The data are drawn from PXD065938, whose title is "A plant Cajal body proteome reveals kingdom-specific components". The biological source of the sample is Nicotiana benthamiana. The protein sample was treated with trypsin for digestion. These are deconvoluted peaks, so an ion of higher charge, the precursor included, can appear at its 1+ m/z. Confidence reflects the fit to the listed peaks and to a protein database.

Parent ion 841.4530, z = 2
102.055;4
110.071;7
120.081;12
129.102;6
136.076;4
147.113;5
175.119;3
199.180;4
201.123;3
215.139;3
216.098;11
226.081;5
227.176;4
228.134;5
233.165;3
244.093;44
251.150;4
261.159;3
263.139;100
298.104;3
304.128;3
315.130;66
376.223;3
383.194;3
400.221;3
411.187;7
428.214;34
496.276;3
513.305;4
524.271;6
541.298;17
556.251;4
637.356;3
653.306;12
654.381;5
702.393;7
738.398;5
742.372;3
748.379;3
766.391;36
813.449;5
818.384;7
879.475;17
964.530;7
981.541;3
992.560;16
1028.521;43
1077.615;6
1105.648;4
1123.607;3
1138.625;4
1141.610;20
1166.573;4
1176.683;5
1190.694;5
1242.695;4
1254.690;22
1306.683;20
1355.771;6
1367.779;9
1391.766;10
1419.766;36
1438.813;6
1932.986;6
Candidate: NEAILLPIHGTM[+15.9949]IPF
Match confidence: 0.95
Lower-ranked matches: nothing close
Chemical formula: C78H124N18O21S; Matched intensity: 76%; Backbone bonds with an ion: 8 of 14; Neutral mass: 1680.891 Da; Specificity: one end was not made by the enzyme; Stretches of unproven order: N1-E2, P7-I8, H9-M12, P14-F15
Interpreted peaks: 263.139 y2 | 376.223 y3 | 818.384 y7 | 1028.521 y9 | 1141.610 y10 | 1254.690 y11 | 1367.779 y12 | 1438.813 y13 | 244.093 b2 | 315.130 b3 | 428.214 b4 | 541.298 b5 | 654.381 b6 | 1306.683 b12 | 1419.766 b13 | 964.530 y9-CH4SO | 1077.615 y10-CH4SO | 1190.694 y11-CH4SO | 226.081 b2-H2O | 298.104 b3-NH3 | 411.187 b4-NH3 | 524.271 b5-NH3 | 637.356 b6-NH3 | 1355.771 b13-CH4SO | 216.098 a2 | 400.221 a4 | 513.305 a5 | 1391.766 a13 | 199.180 int. IL-CO | 227.176 int. IL | 251.150 int. IH | 653.306 int. PIHGTM[+15.9949] | 102.055 E immonium | 110.071 H immonium | 120.081 F immonium